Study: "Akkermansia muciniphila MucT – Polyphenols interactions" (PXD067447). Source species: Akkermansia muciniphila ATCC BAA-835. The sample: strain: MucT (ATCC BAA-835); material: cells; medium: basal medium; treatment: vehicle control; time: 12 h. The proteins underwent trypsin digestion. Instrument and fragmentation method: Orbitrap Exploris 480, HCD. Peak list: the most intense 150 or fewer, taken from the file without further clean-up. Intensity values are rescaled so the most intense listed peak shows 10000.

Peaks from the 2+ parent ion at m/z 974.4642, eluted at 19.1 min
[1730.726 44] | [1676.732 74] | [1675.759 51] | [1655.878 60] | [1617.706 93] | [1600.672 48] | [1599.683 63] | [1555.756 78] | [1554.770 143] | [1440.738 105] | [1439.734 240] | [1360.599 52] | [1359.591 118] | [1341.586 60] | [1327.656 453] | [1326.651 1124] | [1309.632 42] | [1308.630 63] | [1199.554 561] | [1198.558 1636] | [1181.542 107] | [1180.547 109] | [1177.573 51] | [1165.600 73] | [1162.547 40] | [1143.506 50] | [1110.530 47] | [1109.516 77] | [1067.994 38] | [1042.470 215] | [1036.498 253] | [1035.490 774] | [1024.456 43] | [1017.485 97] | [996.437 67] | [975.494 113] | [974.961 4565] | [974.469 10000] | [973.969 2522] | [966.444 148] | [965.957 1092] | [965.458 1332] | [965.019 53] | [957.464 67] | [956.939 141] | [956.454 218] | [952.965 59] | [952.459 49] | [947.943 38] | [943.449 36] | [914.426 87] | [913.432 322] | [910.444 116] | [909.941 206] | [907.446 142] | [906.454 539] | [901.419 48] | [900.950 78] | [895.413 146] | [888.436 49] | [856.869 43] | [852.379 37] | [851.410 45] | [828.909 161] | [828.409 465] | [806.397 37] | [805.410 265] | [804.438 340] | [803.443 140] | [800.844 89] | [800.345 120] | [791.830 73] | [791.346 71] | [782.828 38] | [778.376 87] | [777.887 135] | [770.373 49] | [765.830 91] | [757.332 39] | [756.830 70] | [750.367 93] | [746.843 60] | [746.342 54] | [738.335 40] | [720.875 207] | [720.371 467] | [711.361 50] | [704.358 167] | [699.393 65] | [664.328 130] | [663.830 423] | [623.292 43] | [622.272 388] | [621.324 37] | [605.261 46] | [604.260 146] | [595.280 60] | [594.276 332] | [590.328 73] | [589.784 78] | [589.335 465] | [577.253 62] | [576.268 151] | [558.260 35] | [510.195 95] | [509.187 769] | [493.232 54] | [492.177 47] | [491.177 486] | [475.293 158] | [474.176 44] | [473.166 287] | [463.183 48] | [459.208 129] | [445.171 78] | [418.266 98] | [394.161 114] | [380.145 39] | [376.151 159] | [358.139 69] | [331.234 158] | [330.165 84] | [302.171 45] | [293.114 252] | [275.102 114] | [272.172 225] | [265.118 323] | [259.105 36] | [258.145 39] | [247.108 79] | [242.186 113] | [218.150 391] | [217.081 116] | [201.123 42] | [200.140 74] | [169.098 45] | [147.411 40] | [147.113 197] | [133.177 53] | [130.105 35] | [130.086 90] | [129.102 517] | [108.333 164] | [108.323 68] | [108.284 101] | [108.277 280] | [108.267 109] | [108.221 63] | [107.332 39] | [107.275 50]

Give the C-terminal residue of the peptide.
K, that is, lysine.

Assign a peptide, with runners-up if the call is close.
EYTDIKYETTDNGSIAK (confidence 99%)

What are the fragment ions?
y1: 147.11
y2: 218.15
y3: 331.23
y4: 418.27
y5: 475.29
y6: 589.34
y7: 704.36
y8: 805.41
y9: 906.45
y10: 1035.49
y11: 1198.56
y12: 1326.65
y12++: 663.83
y13: 1439.73
y13++: 720.37
y14: 1554.77
y14++: 777.89
y15++: 828.41
y16++: 909.94
b2: 293.11
b3: 394.16
b4: 509.19
b5: 622.27
b6: 750.37
b7: 913.43
b8: 1042.47
b9: 1143.51
b11: 1359.59
b13++: 765.83
b14: 1617.71
b16++: 901.42
y1-H2O: 129.10
y1-NH3: 130.09
y2-H2O: 200.14
y2-NH3: 201.12
y9-H2O: 888.44
y10-H2O: 1017.49
y11-H2O: 1180.55
y12-H2O: 1308.63
y13-H2O++: 711.36
b2-H2O: 275.10
b3-H2O: 376.15
b4-H2O: 491.18
b5-H2O: 604.26
b7-H2O: 895.41
b8-H2O: 1024.46
b11-H2O: 1341.59
b13-H2O++: 756.83
b14-H2O: 1599.68
b14-H2O++: 800.35
a2: 265.12
a5: 594.28
parent-H2O++: 965.46
parent++: 974.47
int. TD: 217.08
int. IK: 242.19
int. GSI: 258.15
int. NGS: 259.11
int. TDI: 330.17
int. YTD: 380.15
int. YTDI: 493.23
y1-H2O isotope: 130.11
b4-H2O isotope: 492.18
b4 isotope: 510.20
a5 isotope: 595.28
b5-H2O isotope: 605.26
y12++ isotope: 664.33
y13++ isotope: 720.88
b13-H2O++ isotope: 757.33
b14-H2O++ isotope: 800.84
y15++ isotope: 828.91
y16++ isotope: 910.44
parent-H2O++ isotope: 965.96
y10 isotope: 1036.50
y11-H2O isotope: 1181.54
y11 isotope: 1199.55
y12-H2O isotope: 1309.63
y12 isotope: 1327.66
b11 isotope: 1360.60
y13 isotope: 1440.74